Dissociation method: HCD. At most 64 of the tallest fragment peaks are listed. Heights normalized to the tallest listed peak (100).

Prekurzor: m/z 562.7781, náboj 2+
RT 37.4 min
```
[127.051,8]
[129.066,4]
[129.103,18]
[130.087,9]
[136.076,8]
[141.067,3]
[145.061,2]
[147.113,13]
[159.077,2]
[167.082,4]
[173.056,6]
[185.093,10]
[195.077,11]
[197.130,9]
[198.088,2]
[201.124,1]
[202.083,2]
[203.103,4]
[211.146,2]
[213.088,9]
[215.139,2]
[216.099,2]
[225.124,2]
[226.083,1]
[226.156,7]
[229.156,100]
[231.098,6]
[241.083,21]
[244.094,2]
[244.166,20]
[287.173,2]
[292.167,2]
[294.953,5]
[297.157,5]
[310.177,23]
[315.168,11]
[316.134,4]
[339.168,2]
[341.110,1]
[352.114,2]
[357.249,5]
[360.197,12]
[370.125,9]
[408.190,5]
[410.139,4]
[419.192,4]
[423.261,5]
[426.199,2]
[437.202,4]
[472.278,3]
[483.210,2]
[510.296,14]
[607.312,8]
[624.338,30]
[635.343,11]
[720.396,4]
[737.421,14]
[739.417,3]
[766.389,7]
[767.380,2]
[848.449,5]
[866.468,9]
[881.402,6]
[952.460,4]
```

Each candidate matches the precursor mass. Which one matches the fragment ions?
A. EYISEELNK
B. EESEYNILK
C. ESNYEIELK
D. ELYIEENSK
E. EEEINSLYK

Option E. The counts of b and y ions that match are 1 for A, 3 for B, 1 for C, 1 for D and 7 for E.

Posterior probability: 99%
Peak annotations: y5 at 624.338, y2 at 310.177, b2-H2O at 241.083, y1-H2O at 129.103, y6 at 737.421, y4 at 510.296, y1 at 147.113, INS internal at 315.168, b3-H2O at 370.125, y7 at 866.468, y1-NH3 at 130.087, y5-NH3 at 607.312, Y immonium at 136.076, a2 at 231.098, y7-H2O at 848.449, INS-H2O internal at 297.157, y3 at 423.261, y6-NH3 at 720.396, b4-H2O at 483.210, y2-H2O at 292.167